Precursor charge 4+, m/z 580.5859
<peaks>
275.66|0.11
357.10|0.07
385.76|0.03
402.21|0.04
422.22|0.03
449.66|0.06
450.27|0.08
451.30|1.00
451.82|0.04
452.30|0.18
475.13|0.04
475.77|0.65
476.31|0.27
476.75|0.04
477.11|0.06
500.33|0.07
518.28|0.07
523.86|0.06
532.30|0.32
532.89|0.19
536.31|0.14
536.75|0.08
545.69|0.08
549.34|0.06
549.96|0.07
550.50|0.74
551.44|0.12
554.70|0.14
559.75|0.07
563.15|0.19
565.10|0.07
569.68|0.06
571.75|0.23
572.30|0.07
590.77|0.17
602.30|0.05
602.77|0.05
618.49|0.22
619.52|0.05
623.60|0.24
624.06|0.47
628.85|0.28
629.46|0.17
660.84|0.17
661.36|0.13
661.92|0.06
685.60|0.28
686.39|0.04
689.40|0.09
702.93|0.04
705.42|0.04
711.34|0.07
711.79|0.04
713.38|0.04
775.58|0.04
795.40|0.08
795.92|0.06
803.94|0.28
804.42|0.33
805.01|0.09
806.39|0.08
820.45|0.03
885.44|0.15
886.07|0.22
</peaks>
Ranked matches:
1. [TMTpro]-TLVANM[Oxidation]ITGVTQGYVK[TMTpro] | confident, 99%
Share of listed intensity explained: 40% | Bonds covered: 8 of 15 | Protein match: Large ribosomal subunit protein uL6 (rplF, A0A291QE32) | Organism: Streptomyces formicae | Neutral mass: 2318.314 Da
Assignments: y1 (451.30), y2-H2O or b7²⁺ (532.30), y2 (550.50), y2 M+1 (551.44), b3 (618.49), b3 M+1 (619.52), y9²⁺ (628.85), b10²⁺ (660.84), y10²⁺ (685.60), b4 (689.40), y3 (713.38), b13²⁺ (804.42), b14²⁺ (885.44)

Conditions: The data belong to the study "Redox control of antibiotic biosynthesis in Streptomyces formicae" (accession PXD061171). The material is from Streptomyces formicae. Proteolytic enzyme: trypsin. MS/MS on Orbitrap Eclipse, fragmentation by CID. Fragment masses are of low resolution, good to about 0.5 m/z.